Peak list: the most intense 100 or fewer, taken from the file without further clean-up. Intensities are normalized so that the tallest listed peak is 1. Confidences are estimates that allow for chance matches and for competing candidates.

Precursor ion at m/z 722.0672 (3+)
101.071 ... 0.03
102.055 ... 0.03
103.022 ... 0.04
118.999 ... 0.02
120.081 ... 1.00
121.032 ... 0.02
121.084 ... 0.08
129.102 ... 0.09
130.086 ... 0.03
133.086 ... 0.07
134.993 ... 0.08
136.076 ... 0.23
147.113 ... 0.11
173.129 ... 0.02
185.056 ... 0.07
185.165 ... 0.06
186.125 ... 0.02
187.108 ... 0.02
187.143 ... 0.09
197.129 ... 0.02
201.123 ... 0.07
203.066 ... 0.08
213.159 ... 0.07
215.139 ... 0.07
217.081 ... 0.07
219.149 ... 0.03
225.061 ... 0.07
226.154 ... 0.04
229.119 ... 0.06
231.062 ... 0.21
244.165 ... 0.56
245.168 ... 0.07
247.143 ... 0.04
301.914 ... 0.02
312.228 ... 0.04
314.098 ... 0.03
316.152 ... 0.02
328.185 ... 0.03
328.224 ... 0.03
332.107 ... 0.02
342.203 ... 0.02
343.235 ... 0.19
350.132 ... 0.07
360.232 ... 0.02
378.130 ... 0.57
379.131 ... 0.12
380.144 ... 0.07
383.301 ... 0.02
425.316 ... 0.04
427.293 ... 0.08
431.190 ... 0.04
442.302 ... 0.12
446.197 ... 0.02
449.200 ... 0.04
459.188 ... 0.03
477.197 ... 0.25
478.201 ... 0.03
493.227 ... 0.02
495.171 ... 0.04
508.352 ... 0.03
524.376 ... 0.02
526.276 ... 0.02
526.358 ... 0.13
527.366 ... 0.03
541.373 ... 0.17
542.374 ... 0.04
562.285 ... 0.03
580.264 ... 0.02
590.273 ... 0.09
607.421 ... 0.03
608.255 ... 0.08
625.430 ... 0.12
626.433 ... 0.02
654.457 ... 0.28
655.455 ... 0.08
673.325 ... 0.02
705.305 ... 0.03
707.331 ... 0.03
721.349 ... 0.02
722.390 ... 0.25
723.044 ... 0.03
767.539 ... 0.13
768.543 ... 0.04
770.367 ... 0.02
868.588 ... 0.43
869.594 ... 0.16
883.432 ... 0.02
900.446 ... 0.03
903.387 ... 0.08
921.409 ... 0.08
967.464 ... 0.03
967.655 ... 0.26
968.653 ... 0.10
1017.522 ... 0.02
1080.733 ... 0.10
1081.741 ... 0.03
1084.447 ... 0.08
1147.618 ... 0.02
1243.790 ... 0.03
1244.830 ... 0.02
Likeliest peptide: DDFVLDSEYLVTLLVVVPK, probability 99%
Mods: none
Elemental formula: C102H162N20O31
Theoretical neutral mass: 2163.1715 Da
Organism: Mus musculus
Neutral mass: 2163.180 Da
Assignments: 147.113 y1, 244.165 y2, 343.235 y3, 442.302 y4, 541.373 y5, 654.457 y6, 767.539 y7, 868.588 y8, 967.655 y9, 1080.733 y10, 1243.790 y11, 231.062 b2, 378.130 b3, 477.197 b4, 705.305 b6, 1084.447 b9, 129.102 y1-H2O, 130.086 y1-NH3, 226.154 y2-H2O, 459.188 b4-H2O, 203.066 a2, 350.132 a3, 449.200 a4, 173.129 internal-VT-CO, 185.165 internal-VL-CO, 187.143 internal-TL-CO, 197.129 internal-VP, 201.123 internal-VT, 213.159 internal-VL, 215.139 internal-TL, 217.081 internal-SE, 219.149 internal-FV-CO, 229.119 internal-LD, 247.143 internal-FV, 312.228 internal-LVV, 314.098 internal-DSE-H2O, 316.152 internal-LDS, 328.185 internal-VLD, 328.224 internal-TLL, 332.107 internal-DSE, 380.144 internal-SEY, 427.293 internal-LVTL, 493.227 internal-SEYL, 495.171 internal-DSEY, 102.055 E immonium, 120.081 F immonium, 136.076 Y immonium, 121.084 F immonium iso1, 245.168 y2 iso1, 379.131 b3 iso1, 478.201 b4 iso1, 542.374 y5 iso1, 655.455 y6 iso1, 768.543 y7 iso1, 869.594 y8 iso1, 968.653 y9 iso1, 1081.741 y10 iso1

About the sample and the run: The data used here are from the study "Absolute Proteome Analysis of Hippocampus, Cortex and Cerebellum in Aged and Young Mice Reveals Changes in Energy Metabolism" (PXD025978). Organism: Mus musculus. Proteolysis was carried out with trypsin. The fragmentation method was HCD, and the measurements were made on Q Exactive HF.